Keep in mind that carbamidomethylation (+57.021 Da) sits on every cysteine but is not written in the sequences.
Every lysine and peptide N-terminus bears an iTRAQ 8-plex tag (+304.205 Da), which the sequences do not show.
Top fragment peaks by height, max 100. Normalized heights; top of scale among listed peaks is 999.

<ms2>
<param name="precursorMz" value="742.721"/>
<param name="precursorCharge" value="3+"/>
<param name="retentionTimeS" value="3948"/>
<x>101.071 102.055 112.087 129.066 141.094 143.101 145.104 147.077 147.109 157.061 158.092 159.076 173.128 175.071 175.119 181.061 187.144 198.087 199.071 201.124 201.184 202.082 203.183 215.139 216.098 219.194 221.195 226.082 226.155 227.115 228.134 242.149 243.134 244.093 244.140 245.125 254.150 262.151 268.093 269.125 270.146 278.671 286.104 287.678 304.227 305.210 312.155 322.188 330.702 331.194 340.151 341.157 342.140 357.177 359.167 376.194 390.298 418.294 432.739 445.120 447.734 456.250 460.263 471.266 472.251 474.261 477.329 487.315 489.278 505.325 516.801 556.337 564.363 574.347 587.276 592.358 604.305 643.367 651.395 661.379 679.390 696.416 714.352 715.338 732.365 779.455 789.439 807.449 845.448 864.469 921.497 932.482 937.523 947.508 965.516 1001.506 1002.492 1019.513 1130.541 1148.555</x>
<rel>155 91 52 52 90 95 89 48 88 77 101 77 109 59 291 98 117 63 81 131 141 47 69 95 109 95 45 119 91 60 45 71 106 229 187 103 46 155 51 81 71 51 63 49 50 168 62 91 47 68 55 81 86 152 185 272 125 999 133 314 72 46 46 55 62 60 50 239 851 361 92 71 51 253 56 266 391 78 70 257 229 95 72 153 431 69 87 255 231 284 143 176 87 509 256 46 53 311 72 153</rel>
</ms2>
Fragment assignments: y1 = 175.119; y2 = 262.151; y3 = 376.194; y4 = 489.278; y5 = 604.305; y6 = 732.365; y7 = 845.448; y8 = 932.482; y9 = 1019.513; y10 = 1148.555; b1 = 418.294; b2 = 505.325; b3 = 592.358; b4 = 679.390; b5 = 807.449; b6 = 864.469; b7 = 965.516; y1-NH3 = 158.092; y2-H2O = 244.140; y2-NH3 = 245.125; y3-NH3 = 359.167; y4-H2O = 471.266; y4-NH3 = 472.251; y5-NH3 = 587.276; y6-H2O = 714.352; y6-NH3 = 715.338; y9-H2O = 1001.506; y9-NH3 = 1002.492; y10-H2O = 1130.541; b2-H2O = 487.315; b3-H2O = 574.347; b4-H2O = 661.379; b5-H2O = 789.439; b7-H2O = 947.508; a1 = 390.298; a2 = 477.329; a3 = 564.363; a4 = 651.395; a5 = 779.455; a7 = 937.523; int. SS-CO = 147.077; int. SS-H2O = 157.061; int. GT = 159.076; int. SL-CO = 173.128; int. SS = 175.071; int. TI-CO = 187.144; int. SQ-H2O = 198.087; int. SL = 201.124; int. NS = 202.082; int. TI = 215.139; int. SQ = 216.098; int. IN = 228.134; int. LQ = 242.149; int. IE = 243.134; int. QD = 244.093; int. LQD = 357.177; immonium Q = 101.071; immonium E = 102.055; immonium R-NH3 = 112.087; intact tag = 305.210
Possible peptides:
#1 LSSSQGTIESSLQDINSR | 0.99
Monoisotopic mass: 2225.1442 Da
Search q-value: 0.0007
Protein: Serine/threonine-protein kinase TBK1 (Tbk1, D4A7D3)
Protein positions: 508-525
Measured neutral mass: 2225.141 Da
Order taken from the database: none

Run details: This sample is of Rattus rattus origin. Conditions of this sample: material: INS-1E insulinoma cells; strain: INS-1E. The digestion used trypsin. Recorded with HCD fragmentation (instrument: LTQ Orbitrap Velos).